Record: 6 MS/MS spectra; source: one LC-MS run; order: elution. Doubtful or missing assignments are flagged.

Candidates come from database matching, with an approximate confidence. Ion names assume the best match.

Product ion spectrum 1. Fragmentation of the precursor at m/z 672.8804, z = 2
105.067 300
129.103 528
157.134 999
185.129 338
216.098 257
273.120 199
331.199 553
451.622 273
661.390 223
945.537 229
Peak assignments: y3 331.199, y6 661.390, y9 945.537, b2 185.129, y1-H2O 129.103, a2 157.134, int. SQ 216.098, int. SQG 273.120
Match: AISQGVQTTKPSK
Match probability: 0.90
Lower-ranked matches: none found

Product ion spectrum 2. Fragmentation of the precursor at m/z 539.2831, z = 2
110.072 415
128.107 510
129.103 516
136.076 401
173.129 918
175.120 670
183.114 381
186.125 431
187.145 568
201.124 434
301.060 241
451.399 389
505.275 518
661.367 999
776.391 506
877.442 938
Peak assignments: y1 175.120, y4 505.275, y6 661.367, y7 776.391, y8 877.442, b2 201.124, b2-H2O 183.114, a2 173.129
Match: VTTDGVQTTR
Match probability: 0.99
Lower-ranked matches: none found

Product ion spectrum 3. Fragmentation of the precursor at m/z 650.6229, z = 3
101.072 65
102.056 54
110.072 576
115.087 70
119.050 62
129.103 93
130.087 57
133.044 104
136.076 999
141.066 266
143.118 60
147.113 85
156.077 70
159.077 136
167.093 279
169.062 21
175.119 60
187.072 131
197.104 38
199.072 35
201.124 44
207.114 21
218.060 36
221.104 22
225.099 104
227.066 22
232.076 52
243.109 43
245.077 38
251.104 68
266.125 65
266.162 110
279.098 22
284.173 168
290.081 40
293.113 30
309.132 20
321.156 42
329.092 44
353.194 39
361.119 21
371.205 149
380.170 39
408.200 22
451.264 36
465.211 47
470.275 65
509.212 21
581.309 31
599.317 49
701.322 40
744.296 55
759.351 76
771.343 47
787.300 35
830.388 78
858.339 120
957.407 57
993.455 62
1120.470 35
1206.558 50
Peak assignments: y1 147.113, y2 284.173, y3 371.205, y4 470.275, y5 599.317, y6 759.351, y7 830.388, y8 993.455, y10 1206.558, b2 187.072, b6 744.296, b7 858.339, b8 957.407, b9 1120.470, y1-H2O 129.103, y1-NH3 130.087, y2-H2O 266.162, y3-H2O 353.194, y5-H2O 581.309, b2-H2O 169.062, a2 159.077, int. SH-CO 197.104, int. SH 225.099, int. AC[Carbamidomethyl] 232.076, int. DY-CO 251.104, int. AH[Carbamidomethyl] 266.125, int. DY 279.098, int. C[Carbamidomethyl]E 290.081, int. YE 293.113, int. H[Carbamidomethyl]N 309.132, int. AC[Carbamidomethyl]E 361.119, int. AH[Carbamidomethyl]N 380.170, int. H[Carbamidomethyl]NV 408.200, int. EAH[Carbamidomethyl]N 509.212, immonium E 102.056, immonium H 110.072, immonium C(cam) 133.044, immonium Y 136.076
Match: ADYEAH[Carbamidomethyl]NVYAC[Carbamidomethyl]EVSHK
Match probability: 0.50
Lower-ranked matches: ADYE[Carbamidomethyl]AHNVYAC[Carbamidomethyl]EVSHK, 0.15

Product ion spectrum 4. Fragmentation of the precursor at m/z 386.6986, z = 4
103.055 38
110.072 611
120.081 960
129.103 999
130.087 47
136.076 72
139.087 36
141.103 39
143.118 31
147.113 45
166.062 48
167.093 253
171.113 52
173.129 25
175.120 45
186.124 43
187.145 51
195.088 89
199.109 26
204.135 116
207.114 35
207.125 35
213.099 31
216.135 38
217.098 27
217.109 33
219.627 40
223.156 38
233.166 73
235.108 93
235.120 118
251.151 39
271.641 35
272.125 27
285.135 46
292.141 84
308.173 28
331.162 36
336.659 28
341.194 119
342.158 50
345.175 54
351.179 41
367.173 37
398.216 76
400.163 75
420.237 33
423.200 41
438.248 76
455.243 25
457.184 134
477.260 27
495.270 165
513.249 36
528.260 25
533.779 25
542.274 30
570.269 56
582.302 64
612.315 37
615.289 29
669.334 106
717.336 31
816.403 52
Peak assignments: y1 147.113, y2 204.135, y3 398.216, y4 495.270, y5 582.302, y6 669.334, y7 816.403, y9^2+ 533.779, b2 216.135, b3 331.162, b5 615.289, y1-H2O 129.103, y1-NH3 130.087, y2-H2O 186.124, y4-H2O 477.260, b2-NH3 199.109, int. FS-CO 207.114, int. FS-H2O 217.098, int. HL-CO 223.156, int. FS 235.108, int. HL 251.151, int. SSP 272.125, int. FH 285.135, int. PH[Carbamidomethyl] 292.141, int. DFH 400.163, int. DFHL 513.249, int. KDFH 528.260, immonium H 110.072, immonium F 120.081
Match: SKDFHLFSSPH[Carbamidomethyl]GK
Match probability: 0.70
Lower-ranked matches: none found

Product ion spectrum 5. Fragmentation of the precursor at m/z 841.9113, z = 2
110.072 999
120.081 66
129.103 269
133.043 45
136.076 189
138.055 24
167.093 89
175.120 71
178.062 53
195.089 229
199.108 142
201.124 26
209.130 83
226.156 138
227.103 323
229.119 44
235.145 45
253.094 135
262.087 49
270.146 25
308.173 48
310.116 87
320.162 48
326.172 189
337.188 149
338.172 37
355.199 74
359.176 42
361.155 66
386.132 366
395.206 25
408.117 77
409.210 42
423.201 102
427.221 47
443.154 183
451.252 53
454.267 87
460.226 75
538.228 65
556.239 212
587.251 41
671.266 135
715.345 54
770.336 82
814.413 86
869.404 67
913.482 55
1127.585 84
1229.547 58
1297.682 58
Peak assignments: y3 386.132, y4 443.154, y5 556.239, y6 671.266, y7 770.336, y8 869.404, y11 1229.547, b2 226.156, b3 355.199, b4 454.267, b6 715.345, b7 814.413, b8 913.482, b10 1127.585, b12 1297.682, y5-H2O 538.228, b2-NH3 209.130, b3-H2O 337.188, b3-NH3 338.172, int. GH-CO 167.093, int. GH 195.089, int. PE-CO 199.108, int. VT 201.124, int. PE 227.103, int. EV 229.119, int. HD 253.094, int. TC[Carbamidomethyl] 262.087, int. LGH 308.173, int. GHD 310.116, int. PEV 326.172, int. C[Carbamidomethyl]VV 359.176, int. VTC[Carbamidomethyl] 361.155, int. DLGH 423.201, int. PEVT 427.221, int. VTC[Carbamidomethyl]V 460.226, int. PEVTC[Carbamidomethyl] 587.251, immonium H 110.072, immonium C(cam) 133.043
Match: KPEVTC[Carbamidomethyl]VVVDLGHDD
Match probability: 0.99
Lower-ranked matches: none found

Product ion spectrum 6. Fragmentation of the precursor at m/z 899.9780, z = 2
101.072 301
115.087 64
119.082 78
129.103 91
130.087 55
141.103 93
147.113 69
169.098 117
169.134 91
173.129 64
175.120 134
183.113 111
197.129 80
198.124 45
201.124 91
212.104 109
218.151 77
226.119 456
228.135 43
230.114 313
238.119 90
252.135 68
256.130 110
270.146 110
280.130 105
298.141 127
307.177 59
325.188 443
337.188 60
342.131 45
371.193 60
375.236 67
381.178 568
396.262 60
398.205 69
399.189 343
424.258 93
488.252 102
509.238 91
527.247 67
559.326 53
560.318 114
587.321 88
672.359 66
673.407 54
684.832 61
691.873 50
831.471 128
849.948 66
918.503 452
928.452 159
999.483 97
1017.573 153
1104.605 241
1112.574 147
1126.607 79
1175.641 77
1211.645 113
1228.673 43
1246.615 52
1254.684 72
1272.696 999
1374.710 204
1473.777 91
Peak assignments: y1 147.113, y2 218.151, y12 1374.710, y13 1473.777, y16^2+ 849.948, b3 228.135, b4 325.188, b5 424.258, b13^2+ 684.832, y1-NH3 130.087, y2-NH3 201.124, b4-H2O 307.177, a2 129.103, a5 396.262, immonium Q 101.072
Match: VGAPVSSQPC[Carbamidomethyl]QEKVLAK with an M+1 precursor
Match probability: 0.65
Lower-ranked matches: none found

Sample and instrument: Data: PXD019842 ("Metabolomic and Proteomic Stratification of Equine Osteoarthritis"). Organism: Equus caballus. Experimental condition: material: synovial fluid; extract: native (no depletion). The protease here was trypsin. Instrument = Q Exactive.